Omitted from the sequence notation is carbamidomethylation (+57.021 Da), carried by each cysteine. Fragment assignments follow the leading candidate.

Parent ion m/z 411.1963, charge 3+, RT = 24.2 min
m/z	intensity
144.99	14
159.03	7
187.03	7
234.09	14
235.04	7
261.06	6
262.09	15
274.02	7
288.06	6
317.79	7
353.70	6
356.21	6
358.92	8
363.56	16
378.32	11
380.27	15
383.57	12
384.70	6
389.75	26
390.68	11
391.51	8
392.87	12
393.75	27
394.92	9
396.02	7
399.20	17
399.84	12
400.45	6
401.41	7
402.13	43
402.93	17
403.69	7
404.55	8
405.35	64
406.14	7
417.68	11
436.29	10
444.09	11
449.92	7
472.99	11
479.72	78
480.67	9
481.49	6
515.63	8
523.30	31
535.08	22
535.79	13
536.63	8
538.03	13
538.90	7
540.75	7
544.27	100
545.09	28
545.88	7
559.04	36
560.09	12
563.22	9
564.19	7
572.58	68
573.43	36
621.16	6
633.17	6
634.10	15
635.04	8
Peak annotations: y2 +LR at 288.06, y5 +DAM(+15.99) at 621.16, y7++ +HL at 436.29, y8++ +S at 479.72, y9++ +E at 544.27, y10++ +G at 572.58, b2 +SG at 144.99, b3 +E at 274.02, b8++ at 399.20, b9++ +M(+15.99) at 472.99, b7++ or y9+++ at 363.56, prec-H2O+++ at 405.35
Peptide candidates:
1. SGESHLDAM(+15.99)LR, almost certain
Modified residues: oxidation on M9; Calculated monoisotopic mass: 1230.5663 Da; Bond coverage: 7 of 10

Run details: The protein sample was treated with trypsin for digestion. The fragments were produced by CID. Fragment tolerance: 0.5 m/z.